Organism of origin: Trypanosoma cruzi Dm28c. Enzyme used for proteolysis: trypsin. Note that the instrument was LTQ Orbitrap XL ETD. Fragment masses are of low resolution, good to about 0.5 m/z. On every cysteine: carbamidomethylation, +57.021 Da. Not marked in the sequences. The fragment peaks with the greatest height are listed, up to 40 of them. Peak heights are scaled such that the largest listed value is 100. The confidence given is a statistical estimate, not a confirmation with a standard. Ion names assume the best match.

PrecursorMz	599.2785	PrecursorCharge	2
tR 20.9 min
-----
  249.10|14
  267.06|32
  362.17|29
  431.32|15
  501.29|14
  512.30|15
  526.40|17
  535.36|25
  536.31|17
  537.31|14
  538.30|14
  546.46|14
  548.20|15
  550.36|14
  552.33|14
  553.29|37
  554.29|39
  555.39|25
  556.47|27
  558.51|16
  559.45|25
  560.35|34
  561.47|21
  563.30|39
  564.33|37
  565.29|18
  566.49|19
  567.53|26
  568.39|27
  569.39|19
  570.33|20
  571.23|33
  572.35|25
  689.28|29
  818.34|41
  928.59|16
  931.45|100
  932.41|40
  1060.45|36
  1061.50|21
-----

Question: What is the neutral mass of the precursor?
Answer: Result 1196.542 Da; calc: (m/z − 1.00728) × 2.

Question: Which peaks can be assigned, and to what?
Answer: 431.32 y3 +QQR, 560.35 y4 +E, 689.28 y5 +E, 818.34 y6 +E, 931.45 y7 +L, 1060.45 y8 +E, 267.06 b2 +HE, 512.30 b8^2, 249.10 b2-H2O, 362.17 b3-H2O, 932.41 y7 M+1, 1061.50 y8 M+1

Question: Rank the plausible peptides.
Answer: {"HELEEEQQR": "99%"}

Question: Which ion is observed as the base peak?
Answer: At m/z 931.45: y7, corresponding to the last 7 residues (LEEEQQR), charge 1+.